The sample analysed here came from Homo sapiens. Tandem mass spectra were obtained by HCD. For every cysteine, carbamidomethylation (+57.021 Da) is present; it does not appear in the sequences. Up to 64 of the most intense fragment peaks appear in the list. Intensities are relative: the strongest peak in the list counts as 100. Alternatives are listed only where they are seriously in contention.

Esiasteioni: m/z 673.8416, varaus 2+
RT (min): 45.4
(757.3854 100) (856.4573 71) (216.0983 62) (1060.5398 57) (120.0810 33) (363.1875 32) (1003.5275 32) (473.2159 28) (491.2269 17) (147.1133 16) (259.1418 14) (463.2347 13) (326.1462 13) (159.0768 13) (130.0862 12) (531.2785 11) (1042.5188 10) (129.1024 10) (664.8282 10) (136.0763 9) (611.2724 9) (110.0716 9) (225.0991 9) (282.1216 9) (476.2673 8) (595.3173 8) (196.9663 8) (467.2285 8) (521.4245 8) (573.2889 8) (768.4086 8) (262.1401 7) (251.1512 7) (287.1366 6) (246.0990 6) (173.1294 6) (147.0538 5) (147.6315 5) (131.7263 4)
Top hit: TGGAGFVGSHLTDK - 99%
Modified residues: none; Mass error: +4.5 ppm; Bond coverage: 10 of 13; Protein: UDP-glucuronic acid decarboxylase 1 (UXS1, Q8NBZ7); Species: Homo sapiens; Residues the ladder does not order: T1-G2, G8-H10
Peak identities: imm(H) at 110.0716, imm(F) at 120.0810, y1-H2O at 129.1024, y1-NH3 at 130.0862, y1 at 147.1133, b2 at 159.0768, b3 at 216.0983, internal SH at 225.0991, internal HL at 251.1512, a4 at 259.1418, y2 at 262.1401, internal GSH at 282.1216, b4 at 287.1366, b5-H2O at 326.1462, y3 at 363.1875, a6 at 463.2347, internal HLTD at 467.2285, b6-H2O at 473.2159, y4 at 476.2673, b6 at 491.2269, y5-H2O at 595.3173, parent-H2O(2+) at 664.8282, y7 at 757.3854, y8 at 856.4573, y9 at 1003.5275, y10 at 1060.5398